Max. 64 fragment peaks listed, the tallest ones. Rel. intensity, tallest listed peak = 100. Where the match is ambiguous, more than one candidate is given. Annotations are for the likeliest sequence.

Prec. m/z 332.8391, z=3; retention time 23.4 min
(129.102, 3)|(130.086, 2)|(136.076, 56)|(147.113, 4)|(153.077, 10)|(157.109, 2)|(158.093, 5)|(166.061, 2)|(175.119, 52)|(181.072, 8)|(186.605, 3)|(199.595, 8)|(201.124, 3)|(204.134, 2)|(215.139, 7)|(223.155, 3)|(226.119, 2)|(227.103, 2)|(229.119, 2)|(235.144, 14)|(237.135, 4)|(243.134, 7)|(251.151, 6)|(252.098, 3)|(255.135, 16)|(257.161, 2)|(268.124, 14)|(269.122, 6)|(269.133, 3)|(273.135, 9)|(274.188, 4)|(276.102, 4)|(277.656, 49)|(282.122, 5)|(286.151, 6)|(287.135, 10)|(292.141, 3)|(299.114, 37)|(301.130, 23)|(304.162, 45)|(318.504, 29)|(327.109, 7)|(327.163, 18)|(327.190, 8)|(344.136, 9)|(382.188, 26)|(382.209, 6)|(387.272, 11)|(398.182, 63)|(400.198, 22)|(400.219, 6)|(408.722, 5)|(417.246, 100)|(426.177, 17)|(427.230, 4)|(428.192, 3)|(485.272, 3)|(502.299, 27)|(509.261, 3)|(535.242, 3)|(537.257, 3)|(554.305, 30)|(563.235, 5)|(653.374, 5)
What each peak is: 417.246 y3, 136.076 imm(Y), 175.119 y1, 277.656 y4²⁺, 304.162 y2, 554.305 y4, 400.198 internal YVH, 327.163 precursor-NH3³⁺, 287.135 y2-NH3, 153.077 a1, 344.136 b2, 327.190 y5²⁺, 181.072 b1, 243.134 internal LE, 215.139 internal LE-CO, 400.219 y3-NH3, 251.151 internal HL, 286.151 y2-H2O, 158.093 y1-NH3, 653.374 y5, 408.722 y6²⁺, 237.135 internal VH, 223.155 internal HL-CO, 157.109 y1-H2O
Peptide candidates:
1. [Carbamyl]-HYVHLER (99%)
Elemental formula: C44H65N15O12
Calculated mass: 995.4937 Da
Mass error: +1.8 ppm
Cleavages seen: 6 of 6
Protein: Glycogen debranching enzyme (AGL, P35573)
Location: 1488-1494
Protein's organism: Homo sapiens

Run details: Biological source: Homo sapiens. Recorded for this sample: clinical group: histologically normal; time: adult; material: CD4+ T cells; extract: basic reversed-phase peptide fractionation; method: basic reversed-phase fractionation, LTQ Orbitrap Elite; fraction: 21. Enzyme: trypsin. How were the ions fragmented? By HCD.